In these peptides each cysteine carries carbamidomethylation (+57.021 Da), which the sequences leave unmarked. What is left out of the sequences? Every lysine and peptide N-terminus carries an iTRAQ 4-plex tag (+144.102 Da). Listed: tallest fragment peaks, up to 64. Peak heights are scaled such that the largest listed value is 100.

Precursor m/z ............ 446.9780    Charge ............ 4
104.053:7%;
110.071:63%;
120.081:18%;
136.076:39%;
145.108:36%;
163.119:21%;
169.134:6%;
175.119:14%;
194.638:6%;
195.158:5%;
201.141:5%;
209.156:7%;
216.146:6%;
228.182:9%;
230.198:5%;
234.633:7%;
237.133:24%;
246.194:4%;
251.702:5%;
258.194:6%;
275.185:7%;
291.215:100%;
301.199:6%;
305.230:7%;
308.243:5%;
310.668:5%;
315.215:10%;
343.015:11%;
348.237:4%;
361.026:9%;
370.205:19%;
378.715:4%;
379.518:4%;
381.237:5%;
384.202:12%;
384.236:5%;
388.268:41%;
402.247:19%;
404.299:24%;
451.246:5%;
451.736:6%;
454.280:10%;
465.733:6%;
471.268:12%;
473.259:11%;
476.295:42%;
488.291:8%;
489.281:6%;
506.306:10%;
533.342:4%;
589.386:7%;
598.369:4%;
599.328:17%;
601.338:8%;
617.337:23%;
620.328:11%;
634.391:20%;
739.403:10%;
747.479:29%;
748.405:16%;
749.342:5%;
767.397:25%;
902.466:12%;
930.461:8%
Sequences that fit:
1. RGDFFYHSENPK: high, 99%
Molecular formula: C76[13C]6H117N21[15N]2O22
Calculated monoisotopic mass: 1783.8886 Da
Error: -3.2 ppm
Intensity explained: 47%
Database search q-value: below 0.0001
Precursor neutral mass: 1783.883 Da
Residues the ladder does not order: R1-D3, H7-N10
Annotation: 110.071 = immonium H | 120.081 = immonium F | 136.076 = immonium Y | 145.108 = whole tag | 194.638 = y2^2+ | 237.133 = b3^2+ | 291.215 = y1 | 310.668 = b4^2+ | 384.202 = b5^2+ | 388.268 = y2 | 465.733 = b6^2+ | 473.259 = b3 | 620.328 = b4 | 739.403 = a5 | 767.397 = b5 | 902.466 = a6 | 930.461 = b6

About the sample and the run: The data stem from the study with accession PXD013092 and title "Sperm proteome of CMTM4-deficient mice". Taxonomy: Mus musculus. Sample details: material: sperm; itraq mix: Cmtm4 knockout and wild type. The sample was digested using trypsin. The spectra were recorded on Q Exactive.